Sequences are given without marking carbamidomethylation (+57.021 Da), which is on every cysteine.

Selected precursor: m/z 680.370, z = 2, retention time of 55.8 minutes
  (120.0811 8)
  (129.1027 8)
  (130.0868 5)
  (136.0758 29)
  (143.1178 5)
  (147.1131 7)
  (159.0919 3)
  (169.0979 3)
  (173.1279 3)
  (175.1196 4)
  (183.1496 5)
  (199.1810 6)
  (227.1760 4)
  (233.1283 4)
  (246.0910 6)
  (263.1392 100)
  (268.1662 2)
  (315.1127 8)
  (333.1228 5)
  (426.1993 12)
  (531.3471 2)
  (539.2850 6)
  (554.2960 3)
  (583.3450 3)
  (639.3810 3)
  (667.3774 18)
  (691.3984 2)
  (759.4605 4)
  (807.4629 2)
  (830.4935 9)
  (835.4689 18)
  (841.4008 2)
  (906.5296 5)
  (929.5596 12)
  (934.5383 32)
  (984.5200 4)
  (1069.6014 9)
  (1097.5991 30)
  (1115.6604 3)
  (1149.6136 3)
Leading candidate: KPEAQLPAVYPF
How sure: 85%
Modifications: none
Chemical formula: C66H98N14O17
Calculated monoisotopic mass: 1358.7234 Da
Bond coverage: 5 of 11
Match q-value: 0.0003
Source protein: Ras GTPase-activating-like protein IQGAP2 (IQGAP2, Q13576)
Species: Homo sapiens
Order taken from the database: K1-Q5, P7-A8, P11-F12
Assigned peaks: 120.08 is Imm-F, 136.08 is Imm-Y, 169.10 is internal PA, 263.14 is y2, 268.17 is internal PAV, 426.20 is y3, 539.29 is internal PEAQL, 554.30 is b5, 639.38 is a6, 667.38 is b6, 835.47 is b8, 934.54 is b9, 1069.60 is a10, 1097.60 is b10

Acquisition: The sample comes from Homo sapiens. The sample was digested using trypsin.